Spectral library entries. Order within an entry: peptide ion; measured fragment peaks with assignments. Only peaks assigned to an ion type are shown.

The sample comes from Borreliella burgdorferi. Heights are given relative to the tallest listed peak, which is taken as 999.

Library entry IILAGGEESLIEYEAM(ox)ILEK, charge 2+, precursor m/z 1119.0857
129.102(241) [y1-H2O]
199.180(699) [a2]
227.175(999) [b2]
340.260(339) [b3]
656.399(177) [y6-CH4SO]
720.397(214) [y6]
849.440(169) [y7]
870.455(153) [b9]
948.506(212) [y8-CH4SO]
1012.500(330) [y8]
1077.549(289) [y9-CH4SO]
1141.542(534) [y9]
1190.628(327) [y10-CH4SO]
1254.626(429) [y10]
1367.721(178) [y11]
1390.748(199) [y12-CH4SO]
1454.739(296) [y12]
1762.873(217) [y16-CH4SO]
1826.875(358) [y16]
Match confidence: secure

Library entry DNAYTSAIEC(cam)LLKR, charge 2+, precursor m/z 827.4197
136.076(322) [imm Y]
158.093(49) [y1-NH3]
175.119(205) [y1]
199.181(65) [internal LL-CO]
202.083(104) [a2]
212.067(54) [b2-H2O]
213.051(51) [b2-NH3]
227.176(39) [internal LL]
230.077(884) [b2]
235.108(52) [internal AY]
265.119(104) [internal YT]
273.120(62) [a3]
283.105(50) [b3-H2O]
301.115(642) [b3]
303.214(65) [y2]
416.300(48) [y3]
565.226(42) [b5]
595.833(47) [y10 2+]
689.413(209) [y5]
712.885(41) [y12 2+]
713.384(60) [y12 2+ iso1]
818.456(316) [y6]
931.540(357) [y7]
1002.578(350) [y8]
1072.588(46) [y9-NH3]
1089.609(813) [y9]
1172.644(64) [y10-H2O]
1173.642(81) [y10-NH3]
1190.657(999) [y10]
1353.718(349) [y11]
1424.757(81) [y12]
Match confidence: secure

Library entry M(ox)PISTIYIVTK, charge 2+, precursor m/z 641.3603
129.102(675) [y1-H2O]
130.086(262) [y1-NH3]
136.076(294) [imm Y]
147.113(508) [y1]
181.097(373) [b2-CH4SO]
183.113(159) [internal IS-H2O]
183.149(207) [internal PI-CO]
201.123(126) [internal IS]
211.144(127) [internal PI]
217.100(130) [a2]
230.150(140) [y2-H2O]
245.096(363) [b2]
248.161(750) [y2]
277.155(194) [internal IY]
284.161(182) [internal IST-H2O]
294.182(375) [b3-CH4SO]
298.177(88) [internal PIS]
302.171(134) [internal IST]
340.169(96) [b3-H2O]
347.230(436) [y3]
358.180(392) [b3]
378.203(104) [internal TIY]
381.214(116) [b4-CH4SO]
460.314(206) [y4]
465.235(238) [internal STIY]
567.845(107) [y10 2+]
595.346(97) [b6-CH4SO]
609.362(502) [precursor-CH4SO 2+]
623.377(428) [y5]
736.462(299) [y6]
758.411(210) [b7-CH4SO]
822.409(159) [b7]
837.510(290) [y7]
871.493(261) [b8-CH4SO]
924.542(999) [y8]
970.562(123) [b9-CH4SO]
1037.626(276) [y9]
1134.679(213) [y10]
Match confidence: secure